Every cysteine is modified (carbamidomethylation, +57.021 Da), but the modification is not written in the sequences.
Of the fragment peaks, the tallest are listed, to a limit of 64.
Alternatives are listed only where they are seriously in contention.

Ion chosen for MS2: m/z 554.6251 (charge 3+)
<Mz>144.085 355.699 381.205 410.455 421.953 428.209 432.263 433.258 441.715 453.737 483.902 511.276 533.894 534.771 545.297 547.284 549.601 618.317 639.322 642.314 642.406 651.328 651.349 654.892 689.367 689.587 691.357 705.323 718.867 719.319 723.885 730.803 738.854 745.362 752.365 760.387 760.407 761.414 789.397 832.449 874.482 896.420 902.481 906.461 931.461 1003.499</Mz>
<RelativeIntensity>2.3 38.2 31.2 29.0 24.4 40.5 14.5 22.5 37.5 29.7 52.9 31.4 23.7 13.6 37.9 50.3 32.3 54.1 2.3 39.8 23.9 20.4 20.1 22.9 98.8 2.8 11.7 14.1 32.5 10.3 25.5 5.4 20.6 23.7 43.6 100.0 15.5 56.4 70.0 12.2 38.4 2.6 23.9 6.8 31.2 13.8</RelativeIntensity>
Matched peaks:
* 432.263 = y4
* 547.284 = y5 +D
* 618.317 = y6 +A
* 689.367 = y7 +A
* 760.387 = y8 +A
* 639.322 = y12^2+
* 642.314 = b5
* 789.397 = b6 +F
* 902.481 = b7 +I
* 651.328 = b12^2+
* 874.482 = a7
Peptide: LRDEQFIAAADAVSR
How sure: confident
Molecular formula: C71H116N22O24
Theoretical neutral mass: 1660.8533 Da
Intensity explained: 38%
Bonds covered: 9 of 14
Source protein: Uncharacterized protein (CHLRE_06g251400v5, A8HYN3)
Residues: 537-551
Organism: Chlamydomonas reinhardtii
Order taken from the database: L1-D3, E4-Q5, V13-R15

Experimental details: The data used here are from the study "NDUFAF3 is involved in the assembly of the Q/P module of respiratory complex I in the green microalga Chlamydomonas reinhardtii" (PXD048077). The sample comes from Chlamydomonas reinhardtii. Conditions of this sample: material: purified mitochondria; extract: immunoprecipitation eluate. Proteolysis was carried out with trypsin. Acquired on Q Exactive.